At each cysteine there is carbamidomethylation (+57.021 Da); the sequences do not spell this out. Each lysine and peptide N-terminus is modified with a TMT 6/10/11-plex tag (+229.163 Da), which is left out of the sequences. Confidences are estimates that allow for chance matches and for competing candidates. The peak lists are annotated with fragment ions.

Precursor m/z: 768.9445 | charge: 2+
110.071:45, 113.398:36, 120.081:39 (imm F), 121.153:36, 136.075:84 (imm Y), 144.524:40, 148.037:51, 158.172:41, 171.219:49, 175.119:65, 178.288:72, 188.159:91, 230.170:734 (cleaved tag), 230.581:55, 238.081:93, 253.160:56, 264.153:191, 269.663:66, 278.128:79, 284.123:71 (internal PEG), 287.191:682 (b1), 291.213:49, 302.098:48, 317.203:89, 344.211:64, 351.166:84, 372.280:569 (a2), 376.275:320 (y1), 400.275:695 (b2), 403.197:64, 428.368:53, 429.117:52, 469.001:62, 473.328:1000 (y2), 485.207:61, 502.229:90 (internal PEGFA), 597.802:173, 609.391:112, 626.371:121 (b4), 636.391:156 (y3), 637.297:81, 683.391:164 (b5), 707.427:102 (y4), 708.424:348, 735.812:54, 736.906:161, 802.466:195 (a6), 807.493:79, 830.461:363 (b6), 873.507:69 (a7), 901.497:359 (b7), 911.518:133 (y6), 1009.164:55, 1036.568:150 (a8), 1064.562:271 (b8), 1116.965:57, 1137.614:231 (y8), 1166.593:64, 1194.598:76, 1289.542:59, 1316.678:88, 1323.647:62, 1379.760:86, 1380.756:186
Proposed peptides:
- GLPEGFAYPK (99%)
PTMs: only the fixed ones
Calculated monoisotopic mass: 1535.8754 Da
Mass error: -0.6 ppm
Cleavages seen: 8 of 9
Order not shown by the fragments: P3-E4

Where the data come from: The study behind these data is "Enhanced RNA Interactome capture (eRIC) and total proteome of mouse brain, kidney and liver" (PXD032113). Species sampled: Mus musculus. Experimental condition: strain: C57BL/6J; genotype: wild type. The proteins underwent trypsin digestion. Tandem mass spectra were obtained on Orbitrap Fusion Lumos.